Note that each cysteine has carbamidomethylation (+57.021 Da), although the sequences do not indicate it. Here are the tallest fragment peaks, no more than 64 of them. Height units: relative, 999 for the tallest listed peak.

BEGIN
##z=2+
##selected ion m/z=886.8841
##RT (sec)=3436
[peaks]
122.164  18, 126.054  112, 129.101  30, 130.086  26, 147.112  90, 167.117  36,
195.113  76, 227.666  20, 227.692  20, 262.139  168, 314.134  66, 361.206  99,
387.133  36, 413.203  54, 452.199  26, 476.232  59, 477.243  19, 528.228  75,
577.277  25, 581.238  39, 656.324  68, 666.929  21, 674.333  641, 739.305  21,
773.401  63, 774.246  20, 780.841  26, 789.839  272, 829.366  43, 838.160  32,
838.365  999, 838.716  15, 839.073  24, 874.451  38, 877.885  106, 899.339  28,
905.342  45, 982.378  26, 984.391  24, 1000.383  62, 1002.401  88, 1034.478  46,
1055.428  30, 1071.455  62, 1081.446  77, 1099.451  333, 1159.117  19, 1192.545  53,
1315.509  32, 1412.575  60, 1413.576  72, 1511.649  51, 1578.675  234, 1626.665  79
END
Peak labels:
129.101 y1-H2O
130.086 y1-NH3
147.112 y1
167.117 a2
195.113 b2
262.139 y2
314.134 internal PTD
361.206 y3
387.133 internal PCE
413.203 internal VPTD
452.199 b4
476.232 y4
528.228 internal PTDVD
577.277 y5
581.238 b5
656.324 y6-H2O
674.333 y6
739.305 b7
773.401 y7
780.841 y14-H2O++
789.839 y14++
829.366 y15-H2O++
838.365 y15++
874.451 y8
877.885 precursor-H2O++
899.339 b8
982.378 b9-H2O
1000.383 b9
1034.478 y9
1071.455 a10
1081.446 b10-H2O
1099.451 b10
1192.545 y11
1412.575 b13
1413.576 b13 isotope
1511.649 b14
1578.675 y14
1626.665 b15
Possible sequences:
1) PPPCESACTVPTDVDK	0.90
Modifications: only the fixed ones
Formula: C73H117N19O28S2
Calculated mass: 1771.7757 Da
Explained intensity: 89%
Bonds covered: 13 of 15
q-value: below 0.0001
From protein: Inorganic pyrophosphatase (PPA1, Q15181)
Species: Homo sapiens
Neutral mass: 1771.754 Da
Specificity: one end was not made by the enzyme
Order taken from the database: P3-C4, S6-A7

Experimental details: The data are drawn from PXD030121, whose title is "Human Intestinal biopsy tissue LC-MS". The specimen is from Homo sapiens. Recorded for this sample: material: colon biopsy tissue; clinical group: severe ulcerative colitis; treatment: none (no infliximab history). Digestion enzyme: trypsin. The measurements used Orbitrap Exploris 480 as the mass spectrometer and HCD for fragmentation.